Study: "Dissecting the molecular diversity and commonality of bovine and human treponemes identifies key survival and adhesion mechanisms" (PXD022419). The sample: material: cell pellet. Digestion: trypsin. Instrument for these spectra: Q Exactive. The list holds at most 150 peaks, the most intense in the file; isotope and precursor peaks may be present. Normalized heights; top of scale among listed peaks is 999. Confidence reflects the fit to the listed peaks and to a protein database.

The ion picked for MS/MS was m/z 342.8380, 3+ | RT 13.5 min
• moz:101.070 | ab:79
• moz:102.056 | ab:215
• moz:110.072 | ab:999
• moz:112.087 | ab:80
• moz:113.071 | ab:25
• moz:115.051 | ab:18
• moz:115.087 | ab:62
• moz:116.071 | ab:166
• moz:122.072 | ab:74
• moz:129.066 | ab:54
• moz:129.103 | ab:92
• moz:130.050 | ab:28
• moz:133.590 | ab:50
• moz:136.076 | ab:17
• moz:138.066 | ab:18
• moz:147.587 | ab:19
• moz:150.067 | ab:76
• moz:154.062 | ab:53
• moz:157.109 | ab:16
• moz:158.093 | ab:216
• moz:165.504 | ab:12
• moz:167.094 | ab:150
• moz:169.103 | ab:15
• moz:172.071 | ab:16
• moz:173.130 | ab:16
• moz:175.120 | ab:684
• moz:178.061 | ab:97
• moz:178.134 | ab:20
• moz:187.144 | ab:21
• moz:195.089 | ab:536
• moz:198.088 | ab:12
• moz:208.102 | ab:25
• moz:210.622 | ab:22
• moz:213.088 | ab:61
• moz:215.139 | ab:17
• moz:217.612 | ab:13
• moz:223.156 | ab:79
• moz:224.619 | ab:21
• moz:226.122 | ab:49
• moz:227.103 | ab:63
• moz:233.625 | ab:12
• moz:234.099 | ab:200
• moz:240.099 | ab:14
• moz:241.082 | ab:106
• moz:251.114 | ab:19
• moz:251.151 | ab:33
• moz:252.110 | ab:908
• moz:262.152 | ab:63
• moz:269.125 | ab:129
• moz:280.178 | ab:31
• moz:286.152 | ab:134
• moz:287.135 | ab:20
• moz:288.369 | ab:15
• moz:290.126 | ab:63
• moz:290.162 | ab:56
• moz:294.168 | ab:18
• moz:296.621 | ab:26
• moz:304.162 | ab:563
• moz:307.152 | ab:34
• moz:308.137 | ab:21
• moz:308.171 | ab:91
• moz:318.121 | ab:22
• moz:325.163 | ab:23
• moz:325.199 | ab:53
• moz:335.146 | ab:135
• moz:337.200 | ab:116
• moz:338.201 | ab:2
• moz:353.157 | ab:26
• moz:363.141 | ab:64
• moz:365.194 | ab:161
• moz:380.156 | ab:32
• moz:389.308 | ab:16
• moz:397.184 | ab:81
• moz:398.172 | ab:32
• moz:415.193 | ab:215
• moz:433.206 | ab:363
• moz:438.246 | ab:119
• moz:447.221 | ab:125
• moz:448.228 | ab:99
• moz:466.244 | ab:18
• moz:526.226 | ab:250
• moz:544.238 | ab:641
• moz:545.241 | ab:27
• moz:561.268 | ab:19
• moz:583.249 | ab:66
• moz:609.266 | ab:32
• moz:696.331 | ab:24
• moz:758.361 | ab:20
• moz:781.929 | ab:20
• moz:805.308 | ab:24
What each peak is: {"175.120": "y1", "304.162": "y2", "433.206": "y3", "561.268": "y4", "115.051": "b2", "252.110": "b3", "365.194": "b4", "466.244": "b5", "233.625": "b5^2", "157.109": "y1-H2O", "158.093": "y1-NH3", "286.152": "y2-H2O", "287.135": "y2-NH3", "415.193": "y3-H2O", "208.102": "y3-H2O^2", "544.238": "y4-NH3", "234.099": "b3-H2O", "224.619": "b5-H2O^2", "337.200": "a4", "438.246": "a5", "167.094": "int. GH-CO", "187.144": "int. IT-CO", "195.089": "int. GH", "215.139": "int. IT", "223.156": "int. HI-CO", "251.151": "int. HI", "308.171": "int. GHI", "101.070": "imm. Q", "102.056": "imm. E", "110.072": "imm. H", "112.087": "imm. R-NH3", "338.201": "a4 iso1", "545.241": "y4-NH3 iso1"}
Call: GGHITQEER
Est. probability: 0.99
Other possibilities: nothing close
Calculated mass: 1025.4890 Da | Precursor error: +3.1 ppm | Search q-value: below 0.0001 | Precursor neutral mass: 1025.492 Da | Residues whose order the peaks leave open: none